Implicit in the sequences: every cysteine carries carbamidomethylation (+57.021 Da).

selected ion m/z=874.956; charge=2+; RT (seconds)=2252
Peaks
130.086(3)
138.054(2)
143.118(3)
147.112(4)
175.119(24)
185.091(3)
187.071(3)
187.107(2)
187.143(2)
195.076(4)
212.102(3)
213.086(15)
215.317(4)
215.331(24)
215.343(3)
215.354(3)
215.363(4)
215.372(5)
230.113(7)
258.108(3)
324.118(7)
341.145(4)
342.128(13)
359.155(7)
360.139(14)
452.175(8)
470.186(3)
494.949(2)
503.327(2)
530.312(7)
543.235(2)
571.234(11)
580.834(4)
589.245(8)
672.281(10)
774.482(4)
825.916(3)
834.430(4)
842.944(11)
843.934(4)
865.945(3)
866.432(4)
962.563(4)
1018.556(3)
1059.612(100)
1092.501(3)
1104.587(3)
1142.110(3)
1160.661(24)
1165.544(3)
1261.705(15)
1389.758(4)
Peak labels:
mz,ion
1059.612,y_10
1160.661,y_11
175.119,y_1
213.086,b_2-H2O
1261.705,y_12
360.139,b_3
342.128,b_3-H2O
571.234,b_5-H2O
672.281,b_6-H2O
589.245,b_5
359.155,int. TEQ
530.312,y_10++
230.113,int. QT
962.563,y_9
774.482,y_7
580.834,y_11++
866.432,p-NH3++
1389.758,y_13
341.145,int. TEQ-H2O
258.108,int. EQ
212.102,int. QT-H2O
185.091,int. PS
865.945,p-H2O++
470.186,b_4-H2O
503.327,y_4
Peptide candidates:
- (+42.01)-STEQTTPSTGTLTVKR	firm, 99%
Mods: acetylation on the N-terminus; Monoisotopic mass: 1747.8952 Da; Cleavages seen: 8 of 15; Residues the ladder does not order: S1-E3, S8-T9, G10-L12, T13-K15

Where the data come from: Sample conditions: organism: Homo sapiens (ancient); material: dental calculus; extract: demineralized, SP3 protein extraction. Proteolytic enzyme: trypsin. The peptides were measured on Q Exactive.